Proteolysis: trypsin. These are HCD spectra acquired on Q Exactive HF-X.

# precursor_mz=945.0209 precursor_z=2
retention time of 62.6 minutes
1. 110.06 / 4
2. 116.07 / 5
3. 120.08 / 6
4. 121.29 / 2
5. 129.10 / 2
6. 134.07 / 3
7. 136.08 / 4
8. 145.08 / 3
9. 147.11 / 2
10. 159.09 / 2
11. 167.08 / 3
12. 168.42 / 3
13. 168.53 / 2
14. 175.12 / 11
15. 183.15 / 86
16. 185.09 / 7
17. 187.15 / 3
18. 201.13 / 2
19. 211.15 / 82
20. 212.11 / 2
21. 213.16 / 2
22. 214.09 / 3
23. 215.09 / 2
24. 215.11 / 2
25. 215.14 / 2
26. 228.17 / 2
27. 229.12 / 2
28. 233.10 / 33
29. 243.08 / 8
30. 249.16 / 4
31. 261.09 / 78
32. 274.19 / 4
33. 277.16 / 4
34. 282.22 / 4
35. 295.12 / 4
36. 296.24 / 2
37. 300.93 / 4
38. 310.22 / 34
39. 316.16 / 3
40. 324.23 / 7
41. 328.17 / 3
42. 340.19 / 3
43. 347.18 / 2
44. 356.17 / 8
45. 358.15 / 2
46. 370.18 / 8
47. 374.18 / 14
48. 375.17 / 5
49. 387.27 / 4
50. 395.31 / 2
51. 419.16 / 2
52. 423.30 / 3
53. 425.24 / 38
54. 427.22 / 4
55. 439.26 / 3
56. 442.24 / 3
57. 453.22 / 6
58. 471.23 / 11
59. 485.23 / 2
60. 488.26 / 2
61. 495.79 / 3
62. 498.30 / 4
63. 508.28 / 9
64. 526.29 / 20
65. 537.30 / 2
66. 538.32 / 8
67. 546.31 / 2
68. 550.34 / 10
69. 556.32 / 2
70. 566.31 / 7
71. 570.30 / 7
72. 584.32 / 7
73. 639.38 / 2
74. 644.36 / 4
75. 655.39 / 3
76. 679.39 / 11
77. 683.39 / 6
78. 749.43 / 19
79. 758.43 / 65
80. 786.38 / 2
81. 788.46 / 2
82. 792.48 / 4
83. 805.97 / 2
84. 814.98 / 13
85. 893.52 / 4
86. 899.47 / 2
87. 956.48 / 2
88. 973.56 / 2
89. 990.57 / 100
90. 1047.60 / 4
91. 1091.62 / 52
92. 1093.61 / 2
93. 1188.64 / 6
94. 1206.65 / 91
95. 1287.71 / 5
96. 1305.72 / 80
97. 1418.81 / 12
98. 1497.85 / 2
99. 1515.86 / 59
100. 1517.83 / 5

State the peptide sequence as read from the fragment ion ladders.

The neutral mass is 1888.027 Da for the 2+ precursor at m/z 945.0209.

Beginning at water plus a proton (19.018), read the y ions from the C-terminus:
y1 175.12: +156.10 = R
y2 274.19: +99.07 = V
y3 387.27: +113.08 = L/I
y4 550.34: +163.07 = Y
y5 679.39: +129.05 = E
y6 792.48: +113.09 = L/I
y7 893.52: +101.04 = T
y8 990.57: +97.05 = P
y9 1091.62: +101.05 = T
y10 1206.65: +115.03 = D
y11 1305.72: +99.07 = V
y12 1418.81: +113.09 = L/I
y13 1515.86: +97.05 = P
Mass difference, last y ion to MH+: 373.17 = unidentified residues

Beginning at a proton (1.007), read the b ions from the N-terminus:
b2 261.09: +260.08 = a gap consistent with E + M
b3 374.18: +113.09 = L/I
b4 471.23: +97.05 = P
b5 584.32: +113.09 = L/I
b6 683.39: +99.07 = V
b8 899.47: +216.08 = a gap consistent with C + L/I, or D + T, or E + S

From these steps alone: (260.08 Da)LPLVDTPTLEYLVR. Each L may be isoleucine.

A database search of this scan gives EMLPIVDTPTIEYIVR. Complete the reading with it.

260.08 = EM (calculated 260.083)
Peptide mass: 1888.002 Da (calculated).

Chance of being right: 0.99
Ions assigned: y1 at 175.12 | y2 at 274.19 | y3 at 387.27 | y4 at 550.34 | y5 at 679.39 | y6 at 792.48 | y7 at 893.52 | y8 at 990.57 | y8++ at 495.79 | y9 at 1091.62 | y9++ at 546.31 | y10 at 1206.65 | y11 at 1305.72 | y12 at 1418.81 | y13 at 1515.86 | y13++ at 758.43 | y14++ at 814.98 | b2 at 261.09 | b3 at 374.18 | b4 at 471.23 | b5 at 584.32 | b6 at 683.39 | b8 at 899.47 | y8-NH3 at 973.56 | y9-H2O++ at 537.30 | y10-H2O at 1188.64 | y11-H2O at 1287.71 | y11-H2O++ at 644.36 | y13-H2O at 1497.85 | y13-H2O++ at 749.43 | y14-H2O++ at 805.97 | b2-H2O at 243.08 | b3-H2O at 356.17 | b4-H2O at 453.22 | b5-H2O at 566.31 | a2 at 233.10 | a5 at 556.32 | internal LP-CO at 183.15 | internal TI-CO at 187.15 | internal LP at 211.15 | internal IV at 213.16 | internal VD at 215.11 | internal TI at 215.14 | internal YI-CO at 249.16 | internal YI at 277.16 | internal PIV at 310.22 | internal VDT at 316.16 | internal LPI at 324.23 | internal LPIV at 423.30 | internal PIVD at 425.24 | internal PIVDT at 526.29 | immonium Y at 136.08